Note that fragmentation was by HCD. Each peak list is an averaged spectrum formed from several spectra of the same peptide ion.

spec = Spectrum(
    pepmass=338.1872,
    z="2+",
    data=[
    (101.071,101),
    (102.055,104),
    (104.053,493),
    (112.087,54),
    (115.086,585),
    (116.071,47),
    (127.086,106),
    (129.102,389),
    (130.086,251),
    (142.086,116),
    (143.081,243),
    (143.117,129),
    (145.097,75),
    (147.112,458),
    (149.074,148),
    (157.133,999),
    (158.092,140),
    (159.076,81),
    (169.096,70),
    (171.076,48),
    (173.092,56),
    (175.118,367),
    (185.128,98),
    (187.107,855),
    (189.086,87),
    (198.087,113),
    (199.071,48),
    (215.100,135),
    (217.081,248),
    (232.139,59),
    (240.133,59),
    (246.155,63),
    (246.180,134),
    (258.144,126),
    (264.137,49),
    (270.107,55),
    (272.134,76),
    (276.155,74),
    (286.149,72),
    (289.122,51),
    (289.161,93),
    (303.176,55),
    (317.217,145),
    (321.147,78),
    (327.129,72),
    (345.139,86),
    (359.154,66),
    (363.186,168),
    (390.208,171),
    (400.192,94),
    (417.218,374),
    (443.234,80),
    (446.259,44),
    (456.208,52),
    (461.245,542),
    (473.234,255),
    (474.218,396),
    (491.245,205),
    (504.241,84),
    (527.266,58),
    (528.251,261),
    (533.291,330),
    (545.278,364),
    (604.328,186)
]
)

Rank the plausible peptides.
{"AASEAVK": "99%"}

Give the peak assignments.
immonium E at 102.055, a2 at 115.086, y1-H2O at 129.102, y1-NH3 at 130.086, b2 at 143.081, y1 at 147.112, y2 at 246.180, y5-H2O 2+ at 258.144, y3 at 317.217, b4 at 359.154, y4 at 446.259, y5 at 533.291, y6 at 604.328

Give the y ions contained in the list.
y1, y2, y3, y4, y5 and y6.